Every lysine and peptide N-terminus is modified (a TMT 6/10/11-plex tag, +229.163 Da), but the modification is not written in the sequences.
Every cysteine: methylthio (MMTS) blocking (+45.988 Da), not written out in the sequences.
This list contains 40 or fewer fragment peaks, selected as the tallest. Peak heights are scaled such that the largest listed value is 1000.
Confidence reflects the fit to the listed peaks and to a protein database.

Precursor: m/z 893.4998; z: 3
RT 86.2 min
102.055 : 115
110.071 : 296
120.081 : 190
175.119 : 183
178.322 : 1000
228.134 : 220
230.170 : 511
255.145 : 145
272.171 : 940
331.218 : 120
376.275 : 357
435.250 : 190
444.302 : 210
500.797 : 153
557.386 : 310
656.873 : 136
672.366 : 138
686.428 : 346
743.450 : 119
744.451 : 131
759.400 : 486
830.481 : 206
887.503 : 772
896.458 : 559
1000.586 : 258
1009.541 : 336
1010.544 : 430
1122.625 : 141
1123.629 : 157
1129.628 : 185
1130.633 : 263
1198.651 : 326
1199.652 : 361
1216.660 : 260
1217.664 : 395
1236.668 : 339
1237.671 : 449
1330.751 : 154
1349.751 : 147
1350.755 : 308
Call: TLLEGSGLESIINIIHSSLAEPR (high)
Calculated mass: 2677.4853 Da; Mass error: -2.9 ppm; Share of listed intensity explained: 72%; Cleavages seen: 19 of 22; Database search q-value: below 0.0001; Taxon: Mus musculus
Marked peaks:
175.119 → y1
272.171 → y2
672.366 → y6
759.400 → y7
896.458 → y8
1009.541 → y9
1122.625 → y10
1236.668 → y11
1349.751 → y12
331.218 → b1
444.302 → b2
557.386 → b3
686.428 → b4
743.450 → b5
830.481 → b6
887.503 → b7
1000.586 → b8
1129.628 → b9
1216.660 → b10
255.145 → y2-17
1198.651 → b10-18
1130.633 → b20-18(2+)
228.134 → IN internal
102.055 → E immonium
110.071 → H immonium
230.170 → intact tag
1123.629 → y10 isotope
1199.652 → b10-18 isotope
1237.671 → y11 isotope

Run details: Taxon: Mus musculus. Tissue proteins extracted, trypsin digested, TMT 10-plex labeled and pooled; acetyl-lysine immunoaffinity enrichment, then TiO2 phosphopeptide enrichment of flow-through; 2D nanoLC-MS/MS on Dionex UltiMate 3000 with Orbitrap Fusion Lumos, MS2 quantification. Experimental condition: strain: C57BL/6J; material: quadriceps muscle; extract: TiO2 phosphopeptide enrichment (acetyl-lysine flow-through); sex: female; mixed groups: young, aged, aged + Corylin, pooled reference. Protease for the digest: trypsin. Spectra from Orbitrap Fusion Lumos.